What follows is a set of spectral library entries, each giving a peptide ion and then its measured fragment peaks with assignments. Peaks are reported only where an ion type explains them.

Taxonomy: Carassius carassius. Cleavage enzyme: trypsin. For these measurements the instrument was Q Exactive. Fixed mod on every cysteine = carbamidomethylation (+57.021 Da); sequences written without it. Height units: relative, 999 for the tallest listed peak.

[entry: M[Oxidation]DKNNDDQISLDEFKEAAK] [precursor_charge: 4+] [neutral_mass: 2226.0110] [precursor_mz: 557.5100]
|M/Z|rel_int|assignment|
|:---|:---|:---|
|1137.57|999|y_10|
|937.46|318|y_8|
|1250.66|294|y_11|
|1050.55|180|y_9|
|1361.69|150|y_12-NH3|
|849.29|124|b_7|
|469.24|111|y_8++|
|822.44|105|y_7|
|201.12|92|y_2-NH3|
|693.39|88|y_6|
|977.35|40|b_8|
|619.25|39|b_5|
|546.33|36|y_5|
|416.64|35|b_7-NH3++|
|289.19|32|y_3|
|734.27|32|b_6|
|418.23|31|y_4|
|560.29|28|y_10-H2O++|
|489.18|27|b_8++|
|402.72|26|y_7-H2O++|
|316.15|25|internal SLD|
|218.15|23|y_2|
|400.22|22|y_4-H2O|
|244.09|21|internal DQ|
|263.07|20|b_2|
|367.64|19|b_6++|
|301.62|19|b_5-NH3++|
Confidence: firm, 99%

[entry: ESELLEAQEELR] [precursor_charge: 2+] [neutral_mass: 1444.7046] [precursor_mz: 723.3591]
|M/Z|rel_int|assignment|
|:---|:---|:---|
|874.42|999|y_7|
|987.51|780|y_8|
|745.38|555|y_6|
|1100.59|229|y_9|
|441.20|151|b_4-H2O|
|346.12|144|b_3|
|328.11|130|b_3-H2O|
|674.34|116|y_5|
|199.07|112|b_2-H2O|
|459.21|88|b_4|
|288.20|75|y_2|
|243.13|72|internal EL|
|417.25|65|y_3|
|856.41|59|y_7-H2O|
|546.29|43|y_4|
|175.12|34|y_1|
|217.08|30|b_2|
|215.14|22|internal EL-CO|
|227.18|19|internal LL|
|330.17|17|internal SEL|
|259.09|13|internal EE|
Confidence: firm, 99%

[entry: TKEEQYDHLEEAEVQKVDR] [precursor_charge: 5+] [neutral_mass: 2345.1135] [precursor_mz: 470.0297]
|M/Z|rel_int|assignment|
|:---|:---|:---|
|1841.87|999|y_15-NH3|
|175.12|851|y_1|
|2228.07|771|y_18-NH3|
|517.31|721|y_4|
|389.21|627|y_3|
|601.81|310|y_10++|
|577.62|298|y_14+++|
|645.37|254|y_5|
|528.28|246|y_9-H2O++|
|628.34|245|y_5-NH3|
|663.33|210|y_16+++|
|428.23|208|y_7-H2O++|
|437.24|198|y_7++|
|484.92|198|y_12+++|
|592.80|169|y_10-H2O++|
|359.19|145|b_3|
|212.14|117|b_2-H2O|
Confidence: firm, 99%